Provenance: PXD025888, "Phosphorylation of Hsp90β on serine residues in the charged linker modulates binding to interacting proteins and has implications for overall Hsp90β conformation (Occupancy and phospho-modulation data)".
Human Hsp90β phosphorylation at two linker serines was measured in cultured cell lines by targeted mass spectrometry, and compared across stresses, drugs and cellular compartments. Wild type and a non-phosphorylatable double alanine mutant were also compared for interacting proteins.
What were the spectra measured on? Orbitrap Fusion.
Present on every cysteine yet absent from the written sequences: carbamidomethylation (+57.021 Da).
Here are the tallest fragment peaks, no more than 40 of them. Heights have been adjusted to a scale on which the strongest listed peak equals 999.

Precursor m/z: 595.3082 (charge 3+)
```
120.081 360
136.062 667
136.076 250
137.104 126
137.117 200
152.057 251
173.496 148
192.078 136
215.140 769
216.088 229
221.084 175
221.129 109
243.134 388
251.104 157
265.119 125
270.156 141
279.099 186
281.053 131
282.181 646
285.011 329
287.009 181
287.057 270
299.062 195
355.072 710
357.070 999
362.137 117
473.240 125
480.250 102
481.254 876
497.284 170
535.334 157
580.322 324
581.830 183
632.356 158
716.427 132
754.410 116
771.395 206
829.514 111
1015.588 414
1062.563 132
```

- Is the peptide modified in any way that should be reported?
  Affirmative: a heavy SILAC label on K10 and a heavy SILAC label on K15.

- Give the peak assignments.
  y4 481.254, a2 215.140, y9 1015.588, b2 243.134, imm. F 120.081, y5 580.322, imm. Y 136.076, y13++ 771.395, y1-H2O 137.117, y10++ 581.830, y11++ 632.356, y2 270.156, y6 716.427, y7 829.514

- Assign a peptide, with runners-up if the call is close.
  IEYDTFGELK(+8.01)VPNDK(+8.01) (99%)

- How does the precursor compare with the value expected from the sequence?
  Calculated m/z: 595.3076; error: +0.9 ppm.

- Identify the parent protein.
  Fumarate hydratase, mitochondrial (FH, P07954), residues 52 to 66.

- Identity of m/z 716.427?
  Ion y6 is the peak at m/z 716.427: the last 6 residues (KVPNDK), charge 1+.

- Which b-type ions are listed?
  b2.